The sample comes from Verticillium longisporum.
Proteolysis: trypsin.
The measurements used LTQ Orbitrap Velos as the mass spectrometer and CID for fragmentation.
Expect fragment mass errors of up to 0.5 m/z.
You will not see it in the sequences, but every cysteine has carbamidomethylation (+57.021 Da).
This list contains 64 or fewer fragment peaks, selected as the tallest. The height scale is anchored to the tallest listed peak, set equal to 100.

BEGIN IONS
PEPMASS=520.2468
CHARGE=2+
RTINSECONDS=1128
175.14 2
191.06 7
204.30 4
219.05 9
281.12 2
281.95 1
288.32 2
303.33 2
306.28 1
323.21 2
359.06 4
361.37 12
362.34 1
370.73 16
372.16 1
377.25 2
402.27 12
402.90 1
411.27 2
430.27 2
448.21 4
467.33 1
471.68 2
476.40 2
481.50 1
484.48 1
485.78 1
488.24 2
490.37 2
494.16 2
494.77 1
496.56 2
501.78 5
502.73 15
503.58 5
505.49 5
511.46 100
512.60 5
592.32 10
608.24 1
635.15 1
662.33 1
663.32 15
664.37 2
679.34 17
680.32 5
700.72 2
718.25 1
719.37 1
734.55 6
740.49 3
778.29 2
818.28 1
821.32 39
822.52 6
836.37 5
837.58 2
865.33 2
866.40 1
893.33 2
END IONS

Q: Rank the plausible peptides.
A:
- FASAACEVGK (0.99)

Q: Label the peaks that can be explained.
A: 204.30 y2+; 592.32 y5+; 663.32 y6+; 734.55 y7+; 821.32 y8+; 411.27 y8++; 219.05 b2+; 377.25 b4+; 448.21 b5+; 836.37 b8+; 893.33 b9+; 402.27 y8-H2O++; 191.06 a2+; 865.33 a9+; 511.46 p-H2O++; 664.37 y6+ 13C